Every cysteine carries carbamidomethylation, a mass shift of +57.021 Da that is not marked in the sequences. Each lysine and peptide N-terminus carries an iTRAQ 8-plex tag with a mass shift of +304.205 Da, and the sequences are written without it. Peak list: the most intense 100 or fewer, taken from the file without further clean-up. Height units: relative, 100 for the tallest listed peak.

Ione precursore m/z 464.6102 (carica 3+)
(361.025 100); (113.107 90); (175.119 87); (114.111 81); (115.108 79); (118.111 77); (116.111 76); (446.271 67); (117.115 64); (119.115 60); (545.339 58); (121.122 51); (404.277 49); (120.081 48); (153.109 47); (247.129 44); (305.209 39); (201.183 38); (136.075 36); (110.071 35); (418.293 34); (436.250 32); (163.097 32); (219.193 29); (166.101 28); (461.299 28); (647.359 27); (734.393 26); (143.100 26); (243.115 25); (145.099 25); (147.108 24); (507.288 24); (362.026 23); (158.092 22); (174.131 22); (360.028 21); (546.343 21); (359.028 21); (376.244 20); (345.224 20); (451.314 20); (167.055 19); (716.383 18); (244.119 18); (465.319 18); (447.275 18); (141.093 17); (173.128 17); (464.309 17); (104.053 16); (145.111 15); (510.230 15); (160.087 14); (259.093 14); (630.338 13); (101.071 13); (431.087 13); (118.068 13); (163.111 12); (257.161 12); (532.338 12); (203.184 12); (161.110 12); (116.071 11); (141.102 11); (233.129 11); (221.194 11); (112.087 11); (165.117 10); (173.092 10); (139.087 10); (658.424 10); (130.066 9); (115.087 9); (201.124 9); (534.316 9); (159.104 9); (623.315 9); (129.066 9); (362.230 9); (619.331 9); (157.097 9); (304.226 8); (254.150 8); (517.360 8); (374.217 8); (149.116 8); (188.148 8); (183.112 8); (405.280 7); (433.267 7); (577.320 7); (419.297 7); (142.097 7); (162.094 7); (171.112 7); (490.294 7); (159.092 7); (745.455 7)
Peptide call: VGADSLVTAVR - high, 99%
PTMs: only the fixed ones; Elemental formula: C53[13C]7H106N17[15N]O19; Intensity explained: 45%; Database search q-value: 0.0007; Precursor neutral mass: 1390.809 Da; Residues whose order the peaks leave open: A9-V10
What each peak is: 112.087 [imm R-NH3], 113.107 [reporter], 114.111 [reporter], 115.108 [reporter], 116.111 [reporter], 117.115 [reporter], 118.111 [reporter], 119.115 [reporter], 121.122 [reporter], 158.092 [y1-NH3], 175.119 [y1], 257.161 [y2-NH3], 345.224 [y3], 404.277 [b1], 405.280 [b1 13C], 446.271 [y4], 447.275 [y4 13C], 461.299 [b2], 532.338 [b3], 545.339 [y5], 546.343 [y5 13C], 647.359 [b4], 658.424 [y6], 716.383 [b5-H2O], 734.393 [b5], 745.455 [y7]

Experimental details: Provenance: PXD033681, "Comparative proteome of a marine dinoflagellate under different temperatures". The sample originates from Prorocentrum donghaiense. The study asks how temperature changes the proteome of the marine dinoflagellate Prorocentrum donghaiense. Cultures were acclimated semi-continuously at 19, 22, 25 and 28 °C, and two biological replicates per temperature were combined in one iTRAQ 8-plex set that was fractionated before LC-MS/MS. Conditions of this sample: material: cells; medium: K medium in filtered seawater (30 psu); itraq mix: 19, 22, 25 and 28 °C, two biological replicates each. The digest was prepared with trypsin. Peptides were fragmented with HCD and the spectra were recorded on Q Exactive.